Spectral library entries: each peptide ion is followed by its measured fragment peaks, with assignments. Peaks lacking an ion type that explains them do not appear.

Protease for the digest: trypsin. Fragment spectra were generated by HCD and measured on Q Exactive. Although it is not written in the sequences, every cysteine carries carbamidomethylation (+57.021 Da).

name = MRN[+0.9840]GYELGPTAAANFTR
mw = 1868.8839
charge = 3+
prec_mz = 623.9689
|m/e|Abund|assignment|
|-----|-----|-----|
|120.081|46|Imm-F|
|136.076|100|Imm-Y|
|175.118|17|y1|
|214.117|16|internal-AAA|
|403.177|24|b3|
|537.275|21|y4|
|608.315|32|y5|
|679.350|63|y6|
|750.384|60|y7|
|752.302|52|b6|
|851.429|40|y8|
|865.386|23|b7|
|922.402|49|b8|
|948.495|21|y9|
$$$$
Estimated confidence: fairly high

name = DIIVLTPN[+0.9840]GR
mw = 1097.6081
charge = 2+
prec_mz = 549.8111
|m/e|Abund|assignment|
|-----|-----|-----|
|201.123|94|a2|
|229.118|90|b2|
|232.140|92|y2|
|342.202|54|b3|
|347.170|30|y3|
|441.265|15|b4|
|444.219|43|y4|
|545.261|22|y5|
|658.353|100|y6|
|757.419|86|y7|
|870.496|28|y8|
$$$$
Estimated confidence: high

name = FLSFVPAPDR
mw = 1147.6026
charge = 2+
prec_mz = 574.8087
|m/e|Abund|assignment|
|-----|-----|-----|
|120.081|56|Imm-F|
|175.119|16|y1|
|233.166|42|a2|
|235.109|12|internal-SF|
|261.160|24|b2|
|330.182|15|b3-H2O|
|348.193|14|b3|
|370.174|13|y3-NH3|
|555.288|100|y5|
|654.358|17|y6|
|888.453|59|y8|
$$$$
Estimated confidence: high